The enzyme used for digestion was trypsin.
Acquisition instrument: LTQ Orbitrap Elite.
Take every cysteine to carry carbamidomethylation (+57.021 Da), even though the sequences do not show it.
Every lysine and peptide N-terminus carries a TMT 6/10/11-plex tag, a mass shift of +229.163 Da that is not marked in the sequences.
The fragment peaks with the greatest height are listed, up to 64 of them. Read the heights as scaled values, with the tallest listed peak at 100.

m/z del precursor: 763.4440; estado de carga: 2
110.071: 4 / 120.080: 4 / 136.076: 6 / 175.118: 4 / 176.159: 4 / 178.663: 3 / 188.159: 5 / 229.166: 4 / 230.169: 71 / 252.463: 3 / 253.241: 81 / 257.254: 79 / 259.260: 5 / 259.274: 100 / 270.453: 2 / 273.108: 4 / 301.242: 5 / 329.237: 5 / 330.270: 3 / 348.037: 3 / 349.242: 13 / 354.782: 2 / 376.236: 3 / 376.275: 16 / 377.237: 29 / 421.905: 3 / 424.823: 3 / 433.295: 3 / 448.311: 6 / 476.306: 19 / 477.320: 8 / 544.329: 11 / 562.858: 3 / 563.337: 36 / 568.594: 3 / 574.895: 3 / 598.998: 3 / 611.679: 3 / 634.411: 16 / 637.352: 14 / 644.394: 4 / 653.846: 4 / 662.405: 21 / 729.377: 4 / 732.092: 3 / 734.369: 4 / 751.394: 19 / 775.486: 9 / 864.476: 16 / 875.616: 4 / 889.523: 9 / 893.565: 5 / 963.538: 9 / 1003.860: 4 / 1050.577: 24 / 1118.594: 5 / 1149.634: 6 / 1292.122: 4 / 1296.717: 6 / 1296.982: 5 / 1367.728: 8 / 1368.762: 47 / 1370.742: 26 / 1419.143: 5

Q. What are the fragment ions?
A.
376.275,y1+ +K
477.320,y2+ +T
637.352,y3+ +C
751.394,y4+ +N
864.476,y5+ +I
963.538,y6+ +V
1050.577,y7+ +S
1149.634,y8+ +V
377.237,b1+ +F
476.306,b2+ +V
563.337,b3+ +S
662.405,b4+ +V
775.486,b5+ +I
889.523,b6+ +N
734.369,y4-NH3+
644.394,b4-H2O+
349.242,a1+
448.311,a2+
634.411,a4+
120.080,imm. F
230.169,cleaved tag

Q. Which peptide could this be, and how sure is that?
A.
1. FVSVINCTK, firm, 99%

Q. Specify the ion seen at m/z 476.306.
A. The signal at m/z 476.306 corresponds to b2+, namely the first 2 residues (FV), charge 1+.

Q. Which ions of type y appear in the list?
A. y1, y2, y3, y4, y5, y6, y7 and y8.